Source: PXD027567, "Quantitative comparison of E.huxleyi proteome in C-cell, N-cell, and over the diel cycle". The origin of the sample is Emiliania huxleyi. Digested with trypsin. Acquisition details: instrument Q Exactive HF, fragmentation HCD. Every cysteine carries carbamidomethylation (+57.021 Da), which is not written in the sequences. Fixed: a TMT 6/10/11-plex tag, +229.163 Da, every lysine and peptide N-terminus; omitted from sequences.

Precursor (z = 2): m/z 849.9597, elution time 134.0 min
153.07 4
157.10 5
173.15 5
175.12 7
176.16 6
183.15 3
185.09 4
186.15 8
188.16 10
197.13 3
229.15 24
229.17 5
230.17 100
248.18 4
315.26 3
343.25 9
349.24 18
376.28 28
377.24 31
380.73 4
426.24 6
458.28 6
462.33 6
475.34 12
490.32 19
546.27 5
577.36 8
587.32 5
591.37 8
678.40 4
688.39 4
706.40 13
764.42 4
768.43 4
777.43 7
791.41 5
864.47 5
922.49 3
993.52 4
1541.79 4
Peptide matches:
* FLSEASACEVK, probability 0.99
PTMs: only the fixed ones; Theoretical neutral mass: 1697.9064 Da; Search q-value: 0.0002; Residues whose order the peaks leave open: C8-E9
Identified fragments:
230.17  intact tag
377.24  b1
376.28  y1
490.32  b2
349.24  a1
706.40  b4
475.34  y2
577.36  b3
777.43  b5
462.33  a2
864.47  b6
764.42  y4
688.39  b4-H2O
678.40  a4
993.52  y7
922.49  y6